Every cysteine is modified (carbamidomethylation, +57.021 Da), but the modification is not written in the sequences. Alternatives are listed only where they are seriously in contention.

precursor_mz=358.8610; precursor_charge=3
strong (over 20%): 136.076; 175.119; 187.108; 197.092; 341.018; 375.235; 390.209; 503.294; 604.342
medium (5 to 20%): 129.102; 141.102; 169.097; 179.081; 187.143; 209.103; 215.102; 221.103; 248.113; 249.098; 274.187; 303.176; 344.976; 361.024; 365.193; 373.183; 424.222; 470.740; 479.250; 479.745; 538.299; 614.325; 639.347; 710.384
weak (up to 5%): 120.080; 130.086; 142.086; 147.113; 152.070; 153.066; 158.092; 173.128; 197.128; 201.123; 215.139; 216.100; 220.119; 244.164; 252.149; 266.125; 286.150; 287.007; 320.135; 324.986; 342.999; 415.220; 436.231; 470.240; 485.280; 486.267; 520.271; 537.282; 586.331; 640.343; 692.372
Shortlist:
#1 VQHATYTVR (0.99)
Modified residues: none; Molecular formula: C47H75N15O14; Precursor mass error: -0.6 ppm; Backbone bonds with an ion: 7 of 8; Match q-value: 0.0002; Protein match: Proteoglycan 4b (prg4b, A0A8C4IS11); Protein positions: 643-651; Organism: Dicentrarchus labrax; Precursor neutral mass: 1073.561 Da; Order not fixed by the main ion series: V1-Q2
Peak identities:
  136.076 Y immonium
  158.092 y1-17
  175.119 y1
  274.187 y2
  365.193 b3
  375.235 y3
  415.220 y7-18^2
  424.222 y7^2
  436.231 b4
  479.250 y8-18^2
  479.745 y8-17^2
  537.282 b5
  538.299 y4
  639.347 y5
  692.372 y6-18
  710.384 y6

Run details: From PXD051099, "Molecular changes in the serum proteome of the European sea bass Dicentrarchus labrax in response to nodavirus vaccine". The sample material stems from Dicentrarchus labrax. Peptides were generated by digestion with trypsin. The instrument used was Orbitrap Exploris 480.